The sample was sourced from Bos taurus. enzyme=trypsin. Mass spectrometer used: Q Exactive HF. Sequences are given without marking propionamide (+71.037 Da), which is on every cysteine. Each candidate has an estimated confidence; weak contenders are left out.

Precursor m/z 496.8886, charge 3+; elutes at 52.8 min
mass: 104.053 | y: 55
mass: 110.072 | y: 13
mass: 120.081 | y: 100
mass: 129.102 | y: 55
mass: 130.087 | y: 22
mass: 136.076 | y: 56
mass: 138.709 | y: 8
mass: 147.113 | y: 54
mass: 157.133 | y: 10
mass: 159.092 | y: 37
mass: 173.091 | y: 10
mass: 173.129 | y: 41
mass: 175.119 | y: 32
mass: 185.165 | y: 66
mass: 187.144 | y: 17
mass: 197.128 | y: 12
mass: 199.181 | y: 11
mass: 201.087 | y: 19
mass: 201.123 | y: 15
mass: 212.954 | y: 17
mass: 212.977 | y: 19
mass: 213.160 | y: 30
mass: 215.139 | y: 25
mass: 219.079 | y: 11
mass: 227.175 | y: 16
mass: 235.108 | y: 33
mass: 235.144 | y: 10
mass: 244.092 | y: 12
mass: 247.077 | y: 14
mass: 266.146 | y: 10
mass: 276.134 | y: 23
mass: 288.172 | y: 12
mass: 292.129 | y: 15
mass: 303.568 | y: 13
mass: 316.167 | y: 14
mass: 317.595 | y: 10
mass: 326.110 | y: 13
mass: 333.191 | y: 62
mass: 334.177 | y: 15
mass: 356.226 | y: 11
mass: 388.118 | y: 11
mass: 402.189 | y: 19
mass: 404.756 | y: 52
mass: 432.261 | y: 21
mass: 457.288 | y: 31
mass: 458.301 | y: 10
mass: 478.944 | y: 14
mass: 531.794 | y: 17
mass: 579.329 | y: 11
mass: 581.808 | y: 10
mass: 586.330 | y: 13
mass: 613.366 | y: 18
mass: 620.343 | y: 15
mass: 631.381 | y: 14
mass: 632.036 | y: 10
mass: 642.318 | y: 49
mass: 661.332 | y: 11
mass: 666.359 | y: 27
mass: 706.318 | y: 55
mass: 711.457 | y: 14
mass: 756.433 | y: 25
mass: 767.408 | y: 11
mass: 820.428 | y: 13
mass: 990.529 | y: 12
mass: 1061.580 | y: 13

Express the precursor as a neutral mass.
The calculation (m/z − 1.00728) × 3 returns 1487.644 Da.

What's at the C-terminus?
K (lysine).

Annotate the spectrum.
147.113 = y1, 333.191 = y2, 432.261 = y3, 579.329 = y4, 666.359 = y5, 767.408 = y6, 247.077 = b2, 129.102 = y1-H2O, 130.087 = y1-NH3, 316.167 = y2-NH3, 820.428 = y7-H2O, 219.079 = a2, 334.177 = int. SFV, 104.053 = immonium M, 120.081 = immonium F, 159.092 = immonium W

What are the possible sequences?
MDQEM[+15.9949]ATSFVWK
Confidence in the match: 0.98

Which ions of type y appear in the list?
y1, y2, y3, y4, y5 and y6.